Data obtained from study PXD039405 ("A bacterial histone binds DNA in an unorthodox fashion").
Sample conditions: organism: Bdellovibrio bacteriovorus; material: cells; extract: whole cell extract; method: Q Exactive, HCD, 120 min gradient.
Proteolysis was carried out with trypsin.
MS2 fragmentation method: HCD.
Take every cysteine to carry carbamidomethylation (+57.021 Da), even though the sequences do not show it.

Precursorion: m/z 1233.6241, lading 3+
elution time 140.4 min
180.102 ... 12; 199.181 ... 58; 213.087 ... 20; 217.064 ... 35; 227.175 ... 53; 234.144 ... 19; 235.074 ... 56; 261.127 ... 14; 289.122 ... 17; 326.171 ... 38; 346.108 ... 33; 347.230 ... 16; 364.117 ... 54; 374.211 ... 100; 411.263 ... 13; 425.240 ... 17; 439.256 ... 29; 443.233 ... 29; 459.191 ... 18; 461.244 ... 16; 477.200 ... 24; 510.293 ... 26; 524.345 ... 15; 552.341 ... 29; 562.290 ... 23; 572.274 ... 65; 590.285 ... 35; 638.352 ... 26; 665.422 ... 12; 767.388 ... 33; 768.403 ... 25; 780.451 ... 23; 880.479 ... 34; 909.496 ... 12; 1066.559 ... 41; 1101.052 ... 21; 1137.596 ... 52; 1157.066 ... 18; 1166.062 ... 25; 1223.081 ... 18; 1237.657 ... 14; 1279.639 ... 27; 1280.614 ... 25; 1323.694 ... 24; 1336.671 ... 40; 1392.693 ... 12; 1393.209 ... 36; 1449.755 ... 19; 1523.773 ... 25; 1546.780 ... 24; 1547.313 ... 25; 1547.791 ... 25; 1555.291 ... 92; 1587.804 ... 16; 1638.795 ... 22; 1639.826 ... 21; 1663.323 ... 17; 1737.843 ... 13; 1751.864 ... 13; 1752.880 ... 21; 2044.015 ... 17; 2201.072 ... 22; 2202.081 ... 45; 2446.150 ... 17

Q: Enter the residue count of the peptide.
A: Residue count: 32.

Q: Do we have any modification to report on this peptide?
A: Yes. To report: oxidation on M3.

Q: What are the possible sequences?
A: LIM(ox)SEPDILLLDEPTNHLDAESVAWLEQYLSK (prob. 0.99)

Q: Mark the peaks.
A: 234.14 = y2 | 347.23 = y3 | 510.29 = y4 | 638.35 = y5 | 767.39 = y6 | 880.48 = y7 | 1066.56 = y8 | 1137.60 = y9 | 1323.69 = y11 | 1523.77 = y13 | 1638.80 = y14 | 2201.07 = y19 | 1101.05 = y19++ | 1223.08 = y21++ | 1279.64 = y22++ | 1392.69 = y24++ | 1555.29 = y27++ | 1663.32 = y29++ | 227.18 = b2 | 374.21 = b3 | 461.24 = b4 | 590.29 = b5 | 1157.07 = y20-NH3++ | 1546.78 = y27-NH3++ | 443.23 = b4-H2O | 572.27 = b5-H2O | 2044.02 = b18-NH3 | 2446.15 = b22-NH3 | 199.18 = a2 | 562.29 = a5 | 213.09 = int PD | 217.06 = int M(ox)S-H2O | 235.07 = int M(ox)S | 261.13 = int IM(ox) | 326.17 = int PDI | 346.11 = int M(ox)SE-H2O | 364.12 = int M(ox)SE | 439.26 = int PDIL | 477.20 = int IM(ox)SE | 552.34 = int PDILL | 665.42 = int PDILLL | 2202.08 = y19 isotope

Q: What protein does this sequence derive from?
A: Energy-dependent translational throttle protein EttA (ettA, A0A1Z3NA05, Bdellovibrio bacteriovorus), residues 180 to 211.

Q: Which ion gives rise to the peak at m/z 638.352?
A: The ion y5 accounts for m/z 638.352: the last 5 residues (QYLSK), charge 1+.